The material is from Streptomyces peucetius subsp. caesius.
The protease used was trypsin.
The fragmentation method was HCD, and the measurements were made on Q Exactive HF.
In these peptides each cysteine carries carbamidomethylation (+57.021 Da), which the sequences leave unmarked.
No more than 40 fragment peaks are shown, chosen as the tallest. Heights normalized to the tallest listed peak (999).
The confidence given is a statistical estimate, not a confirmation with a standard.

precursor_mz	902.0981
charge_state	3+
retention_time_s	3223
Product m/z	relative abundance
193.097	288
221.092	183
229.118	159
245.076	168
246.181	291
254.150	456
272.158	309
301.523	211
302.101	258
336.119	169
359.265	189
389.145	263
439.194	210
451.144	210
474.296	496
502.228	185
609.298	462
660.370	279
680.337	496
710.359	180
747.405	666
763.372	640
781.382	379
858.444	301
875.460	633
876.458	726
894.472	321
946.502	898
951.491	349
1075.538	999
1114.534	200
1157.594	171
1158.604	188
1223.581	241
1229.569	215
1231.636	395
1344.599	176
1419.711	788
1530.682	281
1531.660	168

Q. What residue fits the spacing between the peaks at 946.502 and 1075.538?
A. Observed 129.036, residue mass 129.043, matched to glutamate (E).

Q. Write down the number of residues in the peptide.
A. Length: 25 residues.

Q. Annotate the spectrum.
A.
246.181: y(2) +VK
359.265: y(3) +L
474.296: y(4) +D
660.370: y(5) +W
747.405: y(6) +S
875.460: y(7) +Q
946.502: y(8) +A
1075.538: y(9) +E
1231.636: y(11) +GV
439.194: b(4)
609.298: b(6) +GL
680.337: b(7) +A
781.382: b(8) +T
894.472: b(9) +I
951.491: b(10) +G
1229.569: b(12) +YD
1344.599: b(13) +D
1530.682: b(15) +EG
858.444: y(7)-17
1157.594: y(10)-17
763.372: b(8)-18
876.458: b(9)-18
193.097: internal-GY-28
221.092: internal-GY
229.118: internal-VE
245.076: internal-DE
254.150: internal-TIG-18
272.158: internal-TIG
302.101: internal-DEG
336.119: internal-GYD
389.145: internal-SWD
451.144: internal-GYDD
502.228: internal-SWDL
1158.604: y(10)-17 iso1

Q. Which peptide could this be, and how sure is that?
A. {"TAEHGLATIGYDDEGVEAQSWDLVK": "99%"}

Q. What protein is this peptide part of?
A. TldD/PmbA family protein (OGH68_07895, A0ABY6I3C1), residues 316 to 340.

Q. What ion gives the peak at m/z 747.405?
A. The ion at m/z 747.405 is y(6), corresponding to the last 6 residues (SWDLVK), charge 1+.

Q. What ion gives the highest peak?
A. What appears at m/z 1075.538 is y(9), namely the last 9 residues (EAQSWDLVK), charge 1+.

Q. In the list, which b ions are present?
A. b4, b6, b7, b8, b9, b10, b12, b13 and b15.